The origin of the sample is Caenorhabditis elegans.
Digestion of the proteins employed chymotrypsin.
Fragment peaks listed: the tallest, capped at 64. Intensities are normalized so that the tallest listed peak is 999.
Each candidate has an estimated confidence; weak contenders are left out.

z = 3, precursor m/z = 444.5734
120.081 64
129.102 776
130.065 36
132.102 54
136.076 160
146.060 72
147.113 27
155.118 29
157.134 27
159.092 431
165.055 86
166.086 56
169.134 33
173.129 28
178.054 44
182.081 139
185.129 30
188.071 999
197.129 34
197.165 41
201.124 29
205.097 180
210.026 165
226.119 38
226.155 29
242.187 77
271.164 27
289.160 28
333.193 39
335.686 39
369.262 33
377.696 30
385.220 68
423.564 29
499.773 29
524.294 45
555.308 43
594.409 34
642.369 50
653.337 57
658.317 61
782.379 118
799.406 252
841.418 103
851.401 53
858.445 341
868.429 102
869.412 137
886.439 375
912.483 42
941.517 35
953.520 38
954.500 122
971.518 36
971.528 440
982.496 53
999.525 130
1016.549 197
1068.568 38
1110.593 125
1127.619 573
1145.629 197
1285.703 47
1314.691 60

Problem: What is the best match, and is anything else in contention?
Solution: RVEREESIKW - confident, 99%

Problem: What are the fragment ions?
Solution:
y1 205.097
y2 333.193
b3 385.220
b4(2+) 271.164
b5(2+) 335.686
b6 799.406
b7 886.439
b8 999.525
b9 1127.619
b2-17(2+) 120.081
b4-17 524.294
b5-17 653.337
b6-17 782.379
b7-18 868.429
b7-17 869.412
b8-17 982.496
b9-17 1110.593
b9-18(2+) 555.308
a7 858.445
a8 971.528
imm. W 159.092

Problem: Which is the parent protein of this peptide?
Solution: Large ribosomal subunit protein uL5B (rpl-11.2, Q19162), residues 163 to 172.

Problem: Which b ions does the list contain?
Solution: b3, b4, b5, b6, b7, b8 and b9.

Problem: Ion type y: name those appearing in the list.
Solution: y1 and y2.